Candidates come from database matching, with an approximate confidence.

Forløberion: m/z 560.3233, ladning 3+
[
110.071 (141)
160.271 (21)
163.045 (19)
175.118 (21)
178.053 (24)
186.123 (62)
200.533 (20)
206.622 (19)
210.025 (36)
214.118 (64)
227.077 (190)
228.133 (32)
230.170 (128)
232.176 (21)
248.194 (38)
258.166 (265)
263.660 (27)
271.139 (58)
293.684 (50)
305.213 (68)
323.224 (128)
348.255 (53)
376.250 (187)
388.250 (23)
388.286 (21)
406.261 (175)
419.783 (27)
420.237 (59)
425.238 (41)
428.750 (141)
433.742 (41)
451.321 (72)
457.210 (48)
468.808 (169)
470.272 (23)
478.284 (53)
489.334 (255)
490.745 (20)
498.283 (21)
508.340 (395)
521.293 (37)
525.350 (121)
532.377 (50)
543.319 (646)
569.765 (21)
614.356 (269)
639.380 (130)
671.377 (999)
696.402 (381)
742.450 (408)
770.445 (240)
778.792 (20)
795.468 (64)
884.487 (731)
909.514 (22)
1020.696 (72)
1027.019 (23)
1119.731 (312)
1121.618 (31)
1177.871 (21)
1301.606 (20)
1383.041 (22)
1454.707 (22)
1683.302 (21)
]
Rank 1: (tmtpro)-THAGVNVGMGK(tmtpro)
Confidence in the match: very strong, 99%
Formula: C60[13C]14H125N17[15N]4O20S | Calculated mass: 1677.9482 Da | Precursor mass error: -0.1 ppm | Intensity explained: 63% | Bonds covered: 10 of 10 | Precursor neutral mass: 1677.948 Da | Order not shown by the fragments: none
Explained peaks:
451.321: y1
508.340: y2
639.380: y3
696.402: y4
795.468: y5
909.514: y6
425.238: y10^3+
406.261: b1
543.319: b2
614.356: b3
671.377: b4
770.445: b5
884.487: b6
433.742: b6-H2O^2+
742.450: a5
186.123: internal-VN-CO
214.118: internal-VN
228.133: internal-AGV
271.139: internal-GVN
110.071: immonium H
305.213: whole tag

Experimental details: Digestion enzyme: trypsin. MS instrument: Orbitrap Exploris 480. Note that fragments of known charge are reported as if singly charged.